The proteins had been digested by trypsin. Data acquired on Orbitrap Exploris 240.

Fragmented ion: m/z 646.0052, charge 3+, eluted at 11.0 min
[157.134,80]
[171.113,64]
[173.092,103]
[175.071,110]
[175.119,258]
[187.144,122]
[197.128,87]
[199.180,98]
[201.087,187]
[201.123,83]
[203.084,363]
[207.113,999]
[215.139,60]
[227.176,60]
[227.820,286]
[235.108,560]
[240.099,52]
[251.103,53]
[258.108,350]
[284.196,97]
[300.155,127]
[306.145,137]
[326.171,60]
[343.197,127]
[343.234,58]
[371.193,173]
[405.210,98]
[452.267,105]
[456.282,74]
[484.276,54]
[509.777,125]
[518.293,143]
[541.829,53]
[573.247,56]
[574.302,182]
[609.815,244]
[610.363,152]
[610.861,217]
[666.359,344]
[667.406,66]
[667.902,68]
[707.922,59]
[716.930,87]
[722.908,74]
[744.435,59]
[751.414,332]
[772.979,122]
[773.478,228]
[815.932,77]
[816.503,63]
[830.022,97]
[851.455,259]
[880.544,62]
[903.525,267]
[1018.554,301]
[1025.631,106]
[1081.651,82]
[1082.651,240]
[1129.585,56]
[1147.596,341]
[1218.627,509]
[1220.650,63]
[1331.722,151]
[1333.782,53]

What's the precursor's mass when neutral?
It is 1934.994 Da, since (m/z − 1.00728) × 3 gives that value.

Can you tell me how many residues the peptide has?
18 residues long.

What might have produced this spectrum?
  AYAEGLLAEDSGIKLTER [0.99]

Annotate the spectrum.
171.113 [int GL]; 173.092 [int AE-CO]; 175.119 [y1]; 187.144 [int LT-CO]; 197.128 [int LT-H2O]; 199.180 [int LL-CO]; 201.087 [int AE]; 207.113 [a2]; 215.139 [int LT]; 227.176 [int LL]; 235.108 [b2]; 240.099 [int AEG-H2O]; 258.108 [int AEG]; 284.196 [int GLL]; 300.155 [int EGL]; 306.145 [b3]; 343.234 [int KLT]; 371.193 [int AEGL]; 405.210 [y3]; 452.267 [y8 2+]; 509.777 [y9 2+]; 518.293 [y4]; 574.302 [y10 2+]; 609.815 [y11 2+]; 666.359 [y12 2+]; 722.908 [y13 2+]; 751.414 [y14 2+]; 815.932 [y15 2+]; 816.503 [y7]; 851.455 [y16 2+]; 903.525 [y8]; 1018.554 [y9]; 1129.585 [y10-H2O]; 1147.596 [y10]; 1218.627 [y11]; 1331.722 [y12]

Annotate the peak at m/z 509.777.
m/z 509.777 is assigned as y9 2+, that is, the last 9 residues (DSGIKLTER), charge 2+.

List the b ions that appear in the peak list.
b2 and b3.